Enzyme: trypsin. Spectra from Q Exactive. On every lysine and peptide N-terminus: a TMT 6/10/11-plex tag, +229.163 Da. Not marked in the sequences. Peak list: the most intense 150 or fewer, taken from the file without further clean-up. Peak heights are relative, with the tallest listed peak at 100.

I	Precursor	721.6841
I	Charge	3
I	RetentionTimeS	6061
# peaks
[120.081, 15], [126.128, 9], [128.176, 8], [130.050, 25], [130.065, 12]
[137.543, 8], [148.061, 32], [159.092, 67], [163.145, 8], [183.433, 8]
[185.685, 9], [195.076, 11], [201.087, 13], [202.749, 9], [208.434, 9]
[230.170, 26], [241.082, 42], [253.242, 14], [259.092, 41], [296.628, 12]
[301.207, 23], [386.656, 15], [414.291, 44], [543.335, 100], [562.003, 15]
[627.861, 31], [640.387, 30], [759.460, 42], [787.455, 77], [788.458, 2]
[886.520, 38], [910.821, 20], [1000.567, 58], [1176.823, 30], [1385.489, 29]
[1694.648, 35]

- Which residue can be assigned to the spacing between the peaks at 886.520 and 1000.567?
  The residue mass of asparagine (N) is 114.043, which matches the gap of 114.047.

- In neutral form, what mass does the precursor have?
  First m/z − 1.00728, then × 3: 2162.030 Da.

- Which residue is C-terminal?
  E, glutamate.

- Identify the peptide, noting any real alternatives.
  AIEPFVNWLEEAEEEE (near certain, 99%)

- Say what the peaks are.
  imm F at 120.081; tag reporter at 126.128; y1-H2O at 130.050; y1 at 148.061; imm W at 159.092; internal EA at 201.087; whole tag at 230.170; y2-H2O at 259.092; b1 at 301.207; b2 at 414.291; b3 at 543.335; b4 at 640.387; a5 at 759.460; b5 at 787.455; b5 13C at 788.458; b6 at 886.520; b7 at 1000.567

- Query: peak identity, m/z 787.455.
  m/z 787.455 corresponds to b5, i.e. the first 5 residues (AIEPF), charge 1+.

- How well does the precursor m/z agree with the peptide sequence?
  The deviation from the calculated m/z of 721.6826 is +2.1 ppm.

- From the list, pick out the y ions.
  y1.